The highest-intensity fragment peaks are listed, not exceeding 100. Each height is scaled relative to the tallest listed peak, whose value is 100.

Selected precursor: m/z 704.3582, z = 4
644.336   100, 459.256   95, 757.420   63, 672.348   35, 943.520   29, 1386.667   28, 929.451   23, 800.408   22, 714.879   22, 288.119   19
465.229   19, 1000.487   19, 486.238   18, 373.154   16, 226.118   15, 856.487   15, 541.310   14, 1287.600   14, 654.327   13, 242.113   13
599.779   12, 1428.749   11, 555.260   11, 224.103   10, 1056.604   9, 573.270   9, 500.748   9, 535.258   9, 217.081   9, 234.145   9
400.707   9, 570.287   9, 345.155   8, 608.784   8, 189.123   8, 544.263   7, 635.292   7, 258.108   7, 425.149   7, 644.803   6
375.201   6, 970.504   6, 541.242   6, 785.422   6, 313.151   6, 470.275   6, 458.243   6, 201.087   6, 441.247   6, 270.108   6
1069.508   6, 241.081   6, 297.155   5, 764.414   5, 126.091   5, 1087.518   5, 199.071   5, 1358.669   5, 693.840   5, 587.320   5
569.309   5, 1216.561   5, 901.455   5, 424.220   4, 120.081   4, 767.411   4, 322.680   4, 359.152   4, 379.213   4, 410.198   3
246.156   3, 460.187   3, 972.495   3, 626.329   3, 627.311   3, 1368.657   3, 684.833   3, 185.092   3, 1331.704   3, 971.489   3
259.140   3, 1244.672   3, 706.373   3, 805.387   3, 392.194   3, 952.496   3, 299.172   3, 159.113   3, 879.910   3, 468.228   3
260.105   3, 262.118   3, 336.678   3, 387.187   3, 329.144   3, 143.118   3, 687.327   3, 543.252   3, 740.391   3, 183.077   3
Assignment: IRAEAMQEASEAVPSGMLSVLGQPQSK, 0.99
Modifications: none | Chemical formula: C118H200N34O41S2 | Calculated monoisotopic mass: 2813.4052 Da | Intensity explained: 84% | Source protein: Malonyl-CoA-acyl carrier protein transacylase, mitochondrial (MCAT, Q8IVS2) | Protein's organism: Homo sapiens | Residues the ladder does not order: I1-E4, G16-M17, P24-Q25, S26-K27
Peak labels: 183.08 -> AE-H2O internal, 185.09 -> PS internal, 199.07 -> SE-H2O internal, 201.09 -> AE internal, 217.08 -> SE internal, 224.10 -> PSG-H2O internal, 226.12 -> QP internal, 234.15 -> y2+, 242.11 -> PSG internal, 258.11 -> QE internal, 260.11 -> MQ internal, 270.11 -> EAS-H2O internal, 288.12 -> EAS internal, 299.17 -> LGQ internal, 313.15 -> PQS internal, 329.14 -> QEA internal, 336.68 -> b6++, 373.15 -> PSGM internal, 379.21 -> y7++, 387.19 -> SEAV internal, 392.19 -> b7-NH3++, 400.71 -> b7++, 441.25 -> y4-H2O+, 459.26 -> y4+, 460.19 -> EAMQ internal, 465.23 -> b8++, 470.28 -> b4+, 486.24 -> PSGML internal, 500.75 -> b9++, 535.26 -> b10-H2O++, 541.31 -> b5+, 544.26 -> b10++, 569.31 -> y5-H2O+, 570.29 -> y5-NH3+, 573.27 -> PSGMLS internal, 587.32 -> y5+, 599.78 -> b11-H2O++, 608.78 -> b11++, 626.33 -> y6-H2O+, 627.31 -> y6-NH3+, 635.29 -> b12-H2O++, 644.34 -> y6+, 672.35 -> b6+, 684.83 -> b13-H2O++, 693.84 -> b13++, 714.88 -> y14++, 740.39 -> y7-NH3+, 757.42 -> y7+, 764.41 -> y15++, 800.41 -> b7+, 805.39 -> b16-H2O++, 856.49 -> y8+, 879.91 -> b17++, 901.46 -> a8+, 929.45 -> b8+, 943.52 -> y9+, 972.50 -> a9+, 1000.49 -> b9+, 1056.60 -> y10+, 1069.51 -> b10-H2O+, 1087.52 -> b10+, 1216.56 -> b11+, 1244.67 -> y12+, 1287.60 -> b12+, 1331.70 -> y13+, 1358.67 -> a13+, 1368.66 -> b13-H2O+, 1386.67 -> b13+, 1428.75 -> y14+

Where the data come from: The sample comes from Homo sapiens. The digestion used trypsin. Fragmentation | HCD.